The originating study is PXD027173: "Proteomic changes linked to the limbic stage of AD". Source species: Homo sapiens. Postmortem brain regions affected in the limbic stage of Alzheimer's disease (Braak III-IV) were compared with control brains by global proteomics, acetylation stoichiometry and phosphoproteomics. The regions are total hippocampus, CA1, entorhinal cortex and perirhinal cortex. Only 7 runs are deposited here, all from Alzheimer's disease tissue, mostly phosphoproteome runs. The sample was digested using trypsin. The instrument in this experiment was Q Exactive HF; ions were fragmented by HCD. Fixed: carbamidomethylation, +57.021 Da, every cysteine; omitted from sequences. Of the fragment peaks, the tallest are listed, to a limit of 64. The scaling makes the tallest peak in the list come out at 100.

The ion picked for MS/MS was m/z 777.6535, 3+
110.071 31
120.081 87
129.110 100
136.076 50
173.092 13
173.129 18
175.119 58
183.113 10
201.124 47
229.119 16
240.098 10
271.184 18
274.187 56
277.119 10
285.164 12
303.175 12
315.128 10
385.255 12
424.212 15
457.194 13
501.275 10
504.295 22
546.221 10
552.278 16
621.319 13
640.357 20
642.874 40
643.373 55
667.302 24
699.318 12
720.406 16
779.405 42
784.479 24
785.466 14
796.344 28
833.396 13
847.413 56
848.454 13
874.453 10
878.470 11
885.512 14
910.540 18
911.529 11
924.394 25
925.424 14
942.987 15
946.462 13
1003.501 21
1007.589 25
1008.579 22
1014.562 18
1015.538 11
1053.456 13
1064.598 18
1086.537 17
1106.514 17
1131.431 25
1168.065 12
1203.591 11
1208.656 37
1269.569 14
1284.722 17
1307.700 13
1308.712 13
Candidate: TPEELEDDSDFEQEDYDVR (confidence 99%)
Modified residues: none; Explained intensity: 28%; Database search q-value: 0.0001; Protein match: Catenin alpha-2 (CTNNA2, P26232); Protein positions: 632-650; Species: Homo sapiens; Measured neutral mass: 2329.939 Da
Assignments:
175.119  y1
274.187  y2
552.278  y4
667.302  y5
796.344  y6
924.394  y7
1053.456  y8
457.194  b4
699.318  b6
1131.431  b10
120.081  immonium F
136.076  immonium Y